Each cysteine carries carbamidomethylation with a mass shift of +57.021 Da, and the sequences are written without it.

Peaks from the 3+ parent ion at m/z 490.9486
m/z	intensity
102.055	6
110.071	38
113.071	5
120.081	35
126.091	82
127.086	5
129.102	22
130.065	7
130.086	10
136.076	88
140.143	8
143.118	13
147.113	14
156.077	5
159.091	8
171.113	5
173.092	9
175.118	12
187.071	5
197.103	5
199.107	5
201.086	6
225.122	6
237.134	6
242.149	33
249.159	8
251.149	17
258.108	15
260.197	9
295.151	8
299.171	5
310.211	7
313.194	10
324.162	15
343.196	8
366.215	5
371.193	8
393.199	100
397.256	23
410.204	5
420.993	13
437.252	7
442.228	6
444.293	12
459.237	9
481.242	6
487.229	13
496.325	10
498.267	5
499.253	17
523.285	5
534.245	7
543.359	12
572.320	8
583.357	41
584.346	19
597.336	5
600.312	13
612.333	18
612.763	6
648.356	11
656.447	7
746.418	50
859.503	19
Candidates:
1. AK[Acetyl]AEGILYSVHLK - 0.95
Modifications: acetylation on K2 | Elemental formula: C68H111N17O19 | Calculated monoisotopic mass: 1469.8242 Da | Precursor mass error: -0.2 ppm | Share of listed intensity explained: 55% | Bond coverage: 10 of 12 | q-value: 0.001
Marked peaks:
- 102.055: Imm-E
- 110.071: Imm-H
- 126.091: Imm-K(ac)-17
- 129.102: y1-18
- 130.086: y1-17
- 136.076: Imm-Y
- 143.118: Imm-K(ac)
- 147.113: y1
- 225.122: b2-17
- 242.149: b2
- 258.108: internal AEG
- 260.197: y2
- 371.193: internal K[Acetyl]AE
- 397.256: y3
- 437.252: internal SVHL
- 442.228: b4
- 481.242: b5-18
- 487.229: internal YSVH
- 496.325: y4
- 499.253: b5
- 583.357: y5
- 612.333: b6
- 746.418: y6
- 859.503: y7

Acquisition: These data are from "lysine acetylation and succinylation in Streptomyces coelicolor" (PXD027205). Taxonomy: Streptomyces coelicolor. Recorded for this sample: strain: M145; material: mycelium cells; medium: TSB with 50 mM glucose; time: log phase, 2 days. Digestion: trypsin. The instrument was Q Exactive HF-X, and the fragmentation method was HCD.